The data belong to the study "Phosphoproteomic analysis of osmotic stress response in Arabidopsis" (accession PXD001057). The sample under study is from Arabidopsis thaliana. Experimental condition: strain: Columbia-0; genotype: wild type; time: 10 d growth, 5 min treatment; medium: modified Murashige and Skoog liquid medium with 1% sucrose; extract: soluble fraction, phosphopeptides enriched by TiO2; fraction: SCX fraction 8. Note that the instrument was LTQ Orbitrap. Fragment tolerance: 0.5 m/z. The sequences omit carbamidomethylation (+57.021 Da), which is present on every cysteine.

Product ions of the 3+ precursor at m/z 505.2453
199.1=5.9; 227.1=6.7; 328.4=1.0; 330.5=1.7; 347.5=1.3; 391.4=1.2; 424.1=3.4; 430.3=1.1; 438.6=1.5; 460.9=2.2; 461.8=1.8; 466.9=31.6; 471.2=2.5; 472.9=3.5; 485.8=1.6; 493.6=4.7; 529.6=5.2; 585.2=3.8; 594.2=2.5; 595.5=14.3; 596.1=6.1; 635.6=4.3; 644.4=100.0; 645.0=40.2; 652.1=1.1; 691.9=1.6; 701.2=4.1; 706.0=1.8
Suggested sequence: LITESSGS[Phospho]PSKAEK (confidence 65%); LITESS[Phospho]GSPSKAEK (confidence 20%); LITESSGSPS[Phospho]KAEK (confidence 5%)
Localization is not certain.
Protein match: Exocyst complex component SEC5A (SEC5A, Q8S3U9)
Protein positions: 203-216
Species: Arabidopsis thaliana
Observed mass: 1512.714 Da
Annotated peaks for the leading candidate: 644.4 y12^2; 595.5 y12-H3PO4^2; 227.1 b2; 199.1 a2; 529.6 y10^2; 701.2 y13^2; 471.2 b10-H3PO4^2